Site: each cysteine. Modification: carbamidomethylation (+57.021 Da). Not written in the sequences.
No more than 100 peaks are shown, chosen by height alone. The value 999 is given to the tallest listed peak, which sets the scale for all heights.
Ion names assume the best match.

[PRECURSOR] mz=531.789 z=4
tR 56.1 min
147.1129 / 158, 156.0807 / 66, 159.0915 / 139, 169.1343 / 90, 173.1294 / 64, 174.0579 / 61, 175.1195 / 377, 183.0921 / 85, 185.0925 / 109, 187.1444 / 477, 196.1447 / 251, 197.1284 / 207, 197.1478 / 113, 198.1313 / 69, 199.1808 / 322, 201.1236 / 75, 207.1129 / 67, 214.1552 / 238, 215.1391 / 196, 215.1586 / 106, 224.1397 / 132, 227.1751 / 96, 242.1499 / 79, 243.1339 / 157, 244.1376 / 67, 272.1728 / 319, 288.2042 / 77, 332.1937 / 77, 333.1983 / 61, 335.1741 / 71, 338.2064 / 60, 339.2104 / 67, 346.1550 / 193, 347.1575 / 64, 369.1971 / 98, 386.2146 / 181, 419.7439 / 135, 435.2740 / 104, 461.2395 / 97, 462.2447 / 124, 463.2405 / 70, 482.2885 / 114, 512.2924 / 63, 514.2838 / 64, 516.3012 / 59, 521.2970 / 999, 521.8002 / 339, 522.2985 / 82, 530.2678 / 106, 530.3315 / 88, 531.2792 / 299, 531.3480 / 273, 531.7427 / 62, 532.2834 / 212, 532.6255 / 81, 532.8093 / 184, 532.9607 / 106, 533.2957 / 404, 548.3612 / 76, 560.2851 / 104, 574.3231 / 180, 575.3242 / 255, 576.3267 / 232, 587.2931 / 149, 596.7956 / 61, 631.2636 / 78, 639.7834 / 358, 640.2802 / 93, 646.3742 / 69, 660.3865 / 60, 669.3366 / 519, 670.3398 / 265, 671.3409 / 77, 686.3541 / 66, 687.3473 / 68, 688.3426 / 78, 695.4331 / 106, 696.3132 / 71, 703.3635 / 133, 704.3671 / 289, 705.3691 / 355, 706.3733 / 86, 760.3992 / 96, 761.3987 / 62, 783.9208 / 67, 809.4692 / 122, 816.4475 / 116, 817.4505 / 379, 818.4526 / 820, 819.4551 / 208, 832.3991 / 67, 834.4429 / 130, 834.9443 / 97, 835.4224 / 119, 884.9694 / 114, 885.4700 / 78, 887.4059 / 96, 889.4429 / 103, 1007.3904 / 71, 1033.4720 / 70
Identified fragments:
- 175.1195: y1
- 199.1808: a2
- 227.1751: b2
- 288.2042: y2
- 338.2064: b3-H2O
- 435.2740: y3
- 548.3612: y4
- 695.4331: y5
- 783.9208: y12 2+
- 809.4692: y6
- 834.4429: y13 2+
- 834.9443: y13 2+ 13C
- 884.9694: y14 2+
- 885.4700: y14 2+ 13C
Hits:
* LLETTEEDKQKNFLFLR	high
Mods: none
Chemical formula: C96H154N24O30
Intensity explained: 12%
Backbone bonds with an ion: 10 of 16
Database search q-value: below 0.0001
Organism: Homo sapiens
Order not shown by the fragments: E6-K11

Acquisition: Species listed for the study: Homo sapiens and Mus musculus. PSD fractionation (sucrose/Triton/deoxycholate) or antibody immunoprecipitation from cortex lysate; SDS-PAGE, gel slices trypsin-digested, peptides extracted, stage-tip desalting; nanoLC (EASY-nLC1200) on Q Exactive Plus Orbitrap. Sample details: strain: hiPSC-derived induced neurons; material: induced neurons; time: 3 weeks; extract: postsynaptic density fraction. Protease for the digest: trypsin. The data were collected using HCD fragmentation.